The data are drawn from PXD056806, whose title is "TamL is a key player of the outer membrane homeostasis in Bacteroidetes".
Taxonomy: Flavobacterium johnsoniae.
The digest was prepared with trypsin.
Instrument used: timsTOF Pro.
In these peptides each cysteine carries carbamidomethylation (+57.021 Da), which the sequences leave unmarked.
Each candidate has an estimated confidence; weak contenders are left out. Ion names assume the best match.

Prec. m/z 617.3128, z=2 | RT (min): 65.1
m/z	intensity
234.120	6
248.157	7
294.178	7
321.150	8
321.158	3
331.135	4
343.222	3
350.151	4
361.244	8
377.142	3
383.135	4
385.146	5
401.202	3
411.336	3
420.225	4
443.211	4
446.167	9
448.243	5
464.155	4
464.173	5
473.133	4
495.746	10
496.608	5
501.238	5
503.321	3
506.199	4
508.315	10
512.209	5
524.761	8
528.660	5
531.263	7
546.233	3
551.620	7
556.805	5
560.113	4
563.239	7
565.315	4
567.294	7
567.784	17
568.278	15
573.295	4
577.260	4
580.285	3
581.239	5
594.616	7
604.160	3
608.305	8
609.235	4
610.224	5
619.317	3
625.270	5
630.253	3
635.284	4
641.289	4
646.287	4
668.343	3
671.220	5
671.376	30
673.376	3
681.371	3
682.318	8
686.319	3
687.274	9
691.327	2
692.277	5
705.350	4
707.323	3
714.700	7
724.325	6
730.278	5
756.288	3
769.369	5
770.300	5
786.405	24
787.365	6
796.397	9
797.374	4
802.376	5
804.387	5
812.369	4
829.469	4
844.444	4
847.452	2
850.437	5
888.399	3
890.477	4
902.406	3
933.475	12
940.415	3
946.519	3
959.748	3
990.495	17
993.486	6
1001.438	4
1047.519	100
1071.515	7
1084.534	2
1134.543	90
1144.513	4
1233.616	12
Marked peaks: 248.16 y2 | 361.24 y3 | 495.75 y8++ | 508.32 y4 | 563.24 b6 | 567.78 y10++ | 608.31 prec-H2O++ | 671.38 y5 | 769.37 y6-NH3 | 786.41 y6 | 933.48 y7 | 990.50 y8 | 1047.52 y9 | 1134.54 y10 | 1233.62 prec
Rank 1: VSGGFDYFITK
P(correct): 99%
PTMs: none
Elemental formula: C59H84N12O17
Precursor mass error: +2.7 ppm
Matched intensity: 47%
Backbone bonds with an ion: 9 of 10
Observed mass: 1232.611 Da
Cleavage: one end was not made by the enzyme